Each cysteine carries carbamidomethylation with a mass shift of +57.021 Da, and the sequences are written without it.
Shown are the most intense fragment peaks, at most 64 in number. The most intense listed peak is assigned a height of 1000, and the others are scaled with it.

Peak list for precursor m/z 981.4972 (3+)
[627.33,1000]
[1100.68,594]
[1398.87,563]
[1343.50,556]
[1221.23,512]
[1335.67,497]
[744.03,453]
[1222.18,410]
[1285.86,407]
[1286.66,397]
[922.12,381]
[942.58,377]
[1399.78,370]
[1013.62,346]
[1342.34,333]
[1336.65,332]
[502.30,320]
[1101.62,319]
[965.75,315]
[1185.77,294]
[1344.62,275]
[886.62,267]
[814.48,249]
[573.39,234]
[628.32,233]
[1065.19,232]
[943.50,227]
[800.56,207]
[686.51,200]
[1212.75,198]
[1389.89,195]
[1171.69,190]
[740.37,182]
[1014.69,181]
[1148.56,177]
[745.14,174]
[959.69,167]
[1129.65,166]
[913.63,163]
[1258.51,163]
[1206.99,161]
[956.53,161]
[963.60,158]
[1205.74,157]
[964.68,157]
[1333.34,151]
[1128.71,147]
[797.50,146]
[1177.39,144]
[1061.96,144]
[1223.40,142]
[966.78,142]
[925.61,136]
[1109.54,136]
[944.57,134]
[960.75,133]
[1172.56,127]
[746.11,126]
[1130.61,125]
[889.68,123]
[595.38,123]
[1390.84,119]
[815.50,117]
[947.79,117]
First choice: SVN(deam)DVKEDEQILDIGDASAQQLAEILK (prob. 65%) or SVNDVKEDEQ(deam)ILDIGDASAQQLAEILK (prob. 20%)
Too few site-determining ions to place the modification firmly.
Precursor neutral mass: 2941.470 Da
Fragment ions for the leading candidate: 502.30 = y4, 573.39 = y5, 814.48 = y7, 942.58 = y8, 1013.62 = y9, 1100.68 = y10, 1171.69 = y11, 1286.66 = y12, 963.60 = y18++, 1258.51 = b11, 744.03 = b13++, 800.56 = b14++, 886.62 = b16++, 922.12 = b17++, 965.75 = b18++, 1065.19 = b20++, 1185.77 = b22++, 1221.23 = b23++, 1285.86 = b24++, 1342.34 = b25++, 1398.87 = b26++, 797.50 = y7-NH3, 627.33 = b6-NH3, 956.53 = b18-H2O++, 1333.34 = b25-H2O++, 1389.89 = b26-H2O++, 686.51 = y6 or b12++, 628.32 = b6-NH3 13C, 815.50 = y7 13C, 943.50 = y8 13C, 1014.69 = y9 13C, 1101.62 = y10 13C, 1172.56 = y11 13C

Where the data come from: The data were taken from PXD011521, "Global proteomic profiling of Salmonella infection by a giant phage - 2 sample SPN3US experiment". Enzyme: trypsin. Spectrometer: LTQ Orbitrap Velos. Expect fragment mass errors of up to 0.5 m/z.